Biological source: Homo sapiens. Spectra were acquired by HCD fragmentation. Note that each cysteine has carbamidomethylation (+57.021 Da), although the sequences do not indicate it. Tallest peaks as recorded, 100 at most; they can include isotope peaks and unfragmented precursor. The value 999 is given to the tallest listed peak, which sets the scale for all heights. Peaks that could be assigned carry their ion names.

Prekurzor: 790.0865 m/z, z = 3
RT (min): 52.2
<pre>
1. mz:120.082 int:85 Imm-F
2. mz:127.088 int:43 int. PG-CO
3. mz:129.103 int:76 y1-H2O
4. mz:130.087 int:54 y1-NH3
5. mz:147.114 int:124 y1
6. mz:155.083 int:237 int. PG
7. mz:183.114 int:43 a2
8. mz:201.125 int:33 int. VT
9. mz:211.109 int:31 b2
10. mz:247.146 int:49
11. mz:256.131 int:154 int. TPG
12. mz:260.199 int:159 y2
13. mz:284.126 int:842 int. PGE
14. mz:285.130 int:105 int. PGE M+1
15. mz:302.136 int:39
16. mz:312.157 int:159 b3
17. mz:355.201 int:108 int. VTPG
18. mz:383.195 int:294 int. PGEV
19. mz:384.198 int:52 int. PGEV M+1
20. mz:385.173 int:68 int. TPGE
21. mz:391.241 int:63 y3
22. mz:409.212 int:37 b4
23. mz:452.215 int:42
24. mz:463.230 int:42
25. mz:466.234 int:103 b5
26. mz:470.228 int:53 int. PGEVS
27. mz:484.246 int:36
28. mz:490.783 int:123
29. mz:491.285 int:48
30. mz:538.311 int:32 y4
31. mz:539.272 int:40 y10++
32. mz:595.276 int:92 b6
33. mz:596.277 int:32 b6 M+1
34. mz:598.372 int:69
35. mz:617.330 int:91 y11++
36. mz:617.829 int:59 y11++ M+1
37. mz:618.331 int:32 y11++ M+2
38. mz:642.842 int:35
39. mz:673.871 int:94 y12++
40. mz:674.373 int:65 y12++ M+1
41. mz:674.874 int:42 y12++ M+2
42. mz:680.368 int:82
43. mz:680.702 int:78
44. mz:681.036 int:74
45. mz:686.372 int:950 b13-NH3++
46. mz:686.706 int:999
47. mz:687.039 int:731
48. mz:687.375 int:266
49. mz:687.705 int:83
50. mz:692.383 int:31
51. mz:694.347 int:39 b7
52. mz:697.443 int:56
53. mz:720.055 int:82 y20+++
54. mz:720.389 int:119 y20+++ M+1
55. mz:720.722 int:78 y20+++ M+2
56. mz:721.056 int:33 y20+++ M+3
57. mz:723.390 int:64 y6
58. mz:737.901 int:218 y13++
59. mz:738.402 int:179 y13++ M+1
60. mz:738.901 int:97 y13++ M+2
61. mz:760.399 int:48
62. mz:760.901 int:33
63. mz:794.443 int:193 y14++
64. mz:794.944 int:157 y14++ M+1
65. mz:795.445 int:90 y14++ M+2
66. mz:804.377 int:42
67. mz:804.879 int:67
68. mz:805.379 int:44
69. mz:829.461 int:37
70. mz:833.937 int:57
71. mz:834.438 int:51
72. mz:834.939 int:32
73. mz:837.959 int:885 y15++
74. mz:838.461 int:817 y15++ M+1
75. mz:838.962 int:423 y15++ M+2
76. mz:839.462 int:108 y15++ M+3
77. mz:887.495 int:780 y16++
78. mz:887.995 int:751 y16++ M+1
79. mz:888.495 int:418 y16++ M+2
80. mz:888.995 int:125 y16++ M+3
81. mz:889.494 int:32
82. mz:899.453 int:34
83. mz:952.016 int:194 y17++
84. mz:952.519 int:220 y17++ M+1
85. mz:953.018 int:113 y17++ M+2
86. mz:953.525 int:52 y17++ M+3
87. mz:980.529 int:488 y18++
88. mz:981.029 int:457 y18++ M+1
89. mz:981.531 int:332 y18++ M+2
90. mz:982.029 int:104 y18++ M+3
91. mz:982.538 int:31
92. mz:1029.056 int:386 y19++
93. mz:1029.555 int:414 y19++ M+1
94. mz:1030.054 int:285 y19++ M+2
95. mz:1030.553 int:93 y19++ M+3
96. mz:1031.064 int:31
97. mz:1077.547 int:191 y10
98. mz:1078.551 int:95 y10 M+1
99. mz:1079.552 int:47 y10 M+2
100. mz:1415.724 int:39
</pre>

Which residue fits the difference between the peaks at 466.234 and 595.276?
Peak-to-peak difference 129.042; matches glutamate (E), residue mass 129.043.

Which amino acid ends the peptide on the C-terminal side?
K = lysine.

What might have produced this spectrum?
* (pyro)-QVTPGEVSIQLRPGAEANFMLK | 0.99